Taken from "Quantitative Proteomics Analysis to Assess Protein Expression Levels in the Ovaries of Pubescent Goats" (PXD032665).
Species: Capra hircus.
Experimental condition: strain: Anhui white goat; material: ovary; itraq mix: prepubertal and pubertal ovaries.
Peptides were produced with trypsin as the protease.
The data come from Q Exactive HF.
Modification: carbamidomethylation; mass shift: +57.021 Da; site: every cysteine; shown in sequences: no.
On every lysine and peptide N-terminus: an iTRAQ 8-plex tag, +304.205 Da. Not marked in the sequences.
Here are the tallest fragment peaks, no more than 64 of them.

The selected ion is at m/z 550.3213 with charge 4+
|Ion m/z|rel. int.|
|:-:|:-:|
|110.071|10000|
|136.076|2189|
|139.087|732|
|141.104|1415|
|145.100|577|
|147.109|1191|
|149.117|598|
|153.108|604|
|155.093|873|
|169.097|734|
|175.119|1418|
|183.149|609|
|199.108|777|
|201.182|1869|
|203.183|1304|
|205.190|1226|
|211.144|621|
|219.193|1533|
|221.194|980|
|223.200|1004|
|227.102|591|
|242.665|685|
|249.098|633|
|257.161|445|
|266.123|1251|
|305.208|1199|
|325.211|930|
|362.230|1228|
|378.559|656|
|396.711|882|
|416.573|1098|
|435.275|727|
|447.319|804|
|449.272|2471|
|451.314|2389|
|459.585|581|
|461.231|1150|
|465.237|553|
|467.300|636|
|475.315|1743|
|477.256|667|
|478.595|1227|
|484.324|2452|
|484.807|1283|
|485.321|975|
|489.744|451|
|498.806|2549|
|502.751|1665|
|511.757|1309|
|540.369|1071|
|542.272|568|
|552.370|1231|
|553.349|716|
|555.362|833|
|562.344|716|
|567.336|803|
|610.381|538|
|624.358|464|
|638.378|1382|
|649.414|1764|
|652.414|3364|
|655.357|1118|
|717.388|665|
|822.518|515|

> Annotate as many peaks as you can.
110.07 imm. H, 652.41 y6, 498.81 b3++, 449.27 b2++, 484.32 y4, 175.12 y1, 478.60 b7+++, 416.57 b5+++, 555.36 y5, 567.34 b4++, 242.67 y4++, 717.39 b7++, 378.56 b4+++, 467.30 y4-NH3, 459.59 b6+++, 465.24 b1, 822.52 y8, 624.36 b5++, 257.16 y2-NH3

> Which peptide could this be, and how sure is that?
CKVHNEGLPAPIVR
Confidence in the match: confident
Could also be: none in contention